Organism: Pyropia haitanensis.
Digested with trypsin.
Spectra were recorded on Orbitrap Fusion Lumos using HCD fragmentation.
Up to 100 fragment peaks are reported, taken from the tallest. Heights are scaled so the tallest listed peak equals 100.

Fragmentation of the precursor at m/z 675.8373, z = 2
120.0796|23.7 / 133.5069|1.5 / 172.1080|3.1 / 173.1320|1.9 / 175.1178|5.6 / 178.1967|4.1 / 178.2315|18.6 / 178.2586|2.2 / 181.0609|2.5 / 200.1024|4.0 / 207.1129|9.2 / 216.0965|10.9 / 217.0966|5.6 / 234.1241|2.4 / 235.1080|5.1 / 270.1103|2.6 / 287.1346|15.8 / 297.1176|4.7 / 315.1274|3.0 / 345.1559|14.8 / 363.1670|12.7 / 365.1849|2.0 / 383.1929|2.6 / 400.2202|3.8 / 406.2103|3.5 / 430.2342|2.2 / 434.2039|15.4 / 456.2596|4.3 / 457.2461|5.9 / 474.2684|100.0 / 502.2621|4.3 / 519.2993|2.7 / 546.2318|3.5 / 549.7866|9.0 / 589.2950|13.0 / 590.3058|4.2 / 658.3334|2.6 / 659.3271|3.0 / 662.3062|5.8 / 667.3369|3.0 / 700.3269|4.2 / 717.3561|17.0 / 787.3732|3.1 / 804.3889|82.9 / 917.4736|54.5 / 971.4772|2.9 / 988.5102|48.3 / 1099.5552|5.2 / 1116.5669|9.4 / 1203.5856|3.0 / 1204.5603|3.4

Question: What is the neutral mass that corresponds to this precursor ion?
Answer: 1349.660 Da, i.e. (m/z − 1.00728) × 2.

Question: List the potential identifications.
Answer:
1. FSQALSQDPTTR	confident

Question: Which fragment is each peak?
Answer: 474.2684 is y4, 804.3889 is y7, 917.4736 is y8, 988.5102 is y9, 120.0796 is imm. F, 717.3561 is y6, 287.1346 is int(SQA), 434.2039 is b4, 345.1559 is b3-H2O, 589.2950 is y5, 363.1670 is b3, 216.0965 is int(SQ), 1116.5669 is y10, 207.1129 is a2, 549.7866 is y10-H2O^2+, 457.2461 is y4-NH3, 175.1178 is y1, 217.0966 is b2-H2O, 235.1080 is b2, 456.2596 is y4-H2O, 700.3269 is y6-NH3, 200.1024 is int(QA), 400.2202 is int(SQAL), 406.2103 is a4, 172.1080 is int(QA-CO), 1203.5856 is y11, 971.4772 is y9-NH3

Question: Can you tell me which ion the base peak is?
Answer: It is y4 at m/z 474.2684: the last 4 residues (PTTR), charge 1+.

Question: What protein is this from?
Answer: Photosystem I P700 chlorophyll a apoprotein A2 (psaB, Q1XDK3, Pyropia yezoensis), residues 8 to 19; the same sequence is also encoded elsewhere (other genes: 1).

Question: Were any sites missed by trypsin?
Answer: No, none.